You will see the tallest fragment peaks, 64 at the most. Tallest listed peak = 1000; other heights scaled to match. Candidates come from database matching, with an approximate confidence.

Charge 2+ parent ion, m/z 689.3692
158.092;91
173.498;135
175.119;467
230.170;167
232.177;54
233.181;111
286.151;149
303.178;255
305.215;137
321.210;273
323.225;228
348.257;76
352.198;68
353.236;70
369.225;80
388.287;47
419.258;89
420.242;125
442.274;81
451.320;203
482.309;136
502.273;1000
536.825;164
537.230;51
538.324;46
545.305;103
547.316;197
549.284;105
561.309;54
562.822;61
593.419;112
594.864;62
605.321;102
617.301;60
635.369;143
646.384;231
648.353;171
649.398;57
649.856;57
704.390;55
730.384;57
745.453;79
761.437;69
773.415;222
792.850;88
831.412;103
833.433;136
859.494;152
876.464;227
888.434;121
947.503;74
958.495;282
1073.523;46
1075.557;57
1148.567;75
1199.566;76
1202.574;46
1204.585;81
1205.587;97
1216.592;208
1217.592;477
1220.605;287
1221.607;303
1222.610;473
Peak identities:
y1-NH3 158.092
y1 175.119
y2-NH3 286.151
y2 303.178
tag ion 305.215
b1 420.242
y4 502.273
b2 549.284
y5 617.301
b3 648.353
y6 730.384
b4 761.437
b5 876.464
b6 947.503
y8 958.495
b7 1075.557
Call: [+304.2071]-DEVLDAQQR
ID confidence: confident
Chemical formula: C51[13C]7H97N15[15N]2O21; Monoisotopic mass: 1376.7220 Da; Matched intensity: 34%; Backbone bonds with an ion: 8 of 8; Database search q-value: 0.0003; Source protein: Nitric oxide synthase 3 (Nos3, Q62600); Organism: Rattus norvegicus; Measured neutral mass: 1376.724 Da

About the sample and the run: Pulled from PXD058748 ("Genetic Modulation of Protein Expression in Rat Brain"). Organism(s): Rattus norvegicus. Conditions of this sample: material: whole brain. Protease for the digest: trypsin. Fragmentation by HCD; spectra measured on Orbitrap Fusion.